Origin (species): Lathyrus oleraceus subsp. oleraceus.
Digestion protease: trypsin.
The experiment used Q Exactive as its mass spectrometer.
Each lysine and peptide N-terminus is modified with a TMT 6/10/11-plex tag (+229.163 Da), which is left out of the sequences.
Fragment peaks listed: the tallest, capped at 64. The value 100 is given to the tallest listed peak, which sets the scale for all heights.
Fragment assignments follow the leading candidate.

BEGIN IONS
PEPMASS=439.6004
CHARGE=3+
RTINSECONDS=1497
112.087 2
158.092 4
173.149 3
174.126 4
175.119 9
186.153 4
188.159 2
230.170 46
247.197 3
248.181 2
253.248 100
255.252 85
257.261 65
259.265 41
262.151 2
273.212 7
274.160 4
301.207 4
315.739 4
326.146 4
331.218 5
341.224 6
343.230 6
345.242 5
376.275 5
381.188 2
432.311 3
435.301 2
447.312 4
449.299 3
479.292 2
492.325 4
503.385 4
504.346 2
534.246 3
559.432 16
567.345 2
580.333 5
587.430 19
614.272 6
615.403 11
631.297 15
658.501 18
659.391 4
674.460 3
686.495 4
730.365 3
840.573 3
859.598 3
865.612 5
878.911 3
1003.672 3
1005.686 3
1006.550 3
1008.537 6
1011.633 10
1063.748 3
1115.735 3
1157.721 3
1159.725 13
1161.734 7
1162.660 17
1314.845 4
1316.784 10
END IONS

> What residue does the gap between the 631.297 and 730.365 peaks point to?
Between the peaks lies a gap of 99.068, matching valine (V), for which the residue mass is 99.068.

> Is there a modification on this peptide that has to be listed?
No, nothing to report.

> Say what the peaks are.
y1 +R = 175.119, y5 = 534.246, y6 +P = 631.297, y7 +V = 730.365, b1 +K = 587.430, b2 +V = 686.495, b4 +PG = 840.573, b5(2+) +G = 449.299, b6 +N = 1011.633, y1-NH3 = 158.092, y6-NH3 = 614.272, a1 = 559.432, a2 = 658.501, precursor = 1316.784, Imm-R-NH3 = 112.087, intact tag = 230.170

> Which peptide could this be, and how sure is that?
KVPGGNMR (prob. 99%)

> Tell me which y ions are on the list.
y1, y5, y6 and y7.

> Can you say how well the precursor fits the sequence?
m/z (calc) = 439.6006; error = -0.5 ppm.

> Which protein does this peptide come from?
T-complex protein 1 subunit eta (KIW84_020727, A0A9D4YAC2, Pisum sativum), residues 202 to 209.

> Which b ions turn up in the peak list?
b1, b2, b4, b5 and b6.